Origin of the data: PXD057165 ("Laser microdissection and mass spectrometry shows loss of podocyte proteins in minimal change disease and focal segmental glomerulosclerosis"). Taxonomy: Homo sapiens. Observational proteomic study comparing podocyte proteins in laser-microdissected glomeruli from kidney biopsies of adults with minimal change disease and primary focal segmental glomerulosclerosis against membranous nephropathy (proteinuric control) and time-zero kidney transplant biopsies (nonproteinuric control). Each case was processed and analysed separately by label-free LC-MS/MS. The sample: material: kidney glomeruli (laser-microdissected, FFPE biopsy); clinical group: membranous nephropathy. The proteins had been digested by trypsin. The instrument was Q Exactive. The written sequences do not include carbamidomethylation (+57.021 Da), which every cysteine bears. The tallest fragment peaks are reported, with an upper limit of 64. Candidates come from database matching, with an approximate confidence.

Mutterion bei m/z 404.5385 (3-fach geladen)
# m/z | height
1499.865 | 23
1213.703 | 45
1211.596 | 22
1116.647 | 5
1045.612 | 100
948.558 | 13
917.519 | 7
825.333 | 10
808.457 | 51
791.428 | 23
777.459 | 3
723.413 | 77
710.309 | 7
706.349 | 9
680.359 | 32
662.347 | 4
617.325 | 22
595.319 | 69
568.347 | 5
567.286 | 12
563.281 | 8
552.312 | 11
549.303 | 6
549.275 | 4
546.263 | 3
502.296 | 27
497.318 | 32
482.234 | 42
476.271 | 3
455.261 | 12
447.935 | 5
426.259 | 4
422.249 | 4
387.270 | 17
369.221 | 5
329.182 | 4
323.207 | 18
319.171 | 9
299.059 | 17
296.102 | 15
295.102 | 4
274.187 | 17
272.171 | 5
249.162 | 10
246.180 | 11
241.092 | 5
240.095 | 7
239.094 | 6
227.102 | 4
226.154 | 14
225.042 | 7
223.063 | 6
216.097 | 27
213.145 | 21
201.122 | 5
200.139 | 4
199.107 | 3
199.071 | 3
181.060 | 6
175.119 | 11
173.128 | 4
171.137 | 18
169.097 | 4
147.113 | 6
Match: HKQ(deam)EADDIVR, 0.70
Matched peaks: {"175.119": "y1", "274.187": "y2", "387.270": "y3", "502.296": "y4", "617.325": "y5", "710.309": "b6", "825.333": "b7", "1211.596": "precursor"}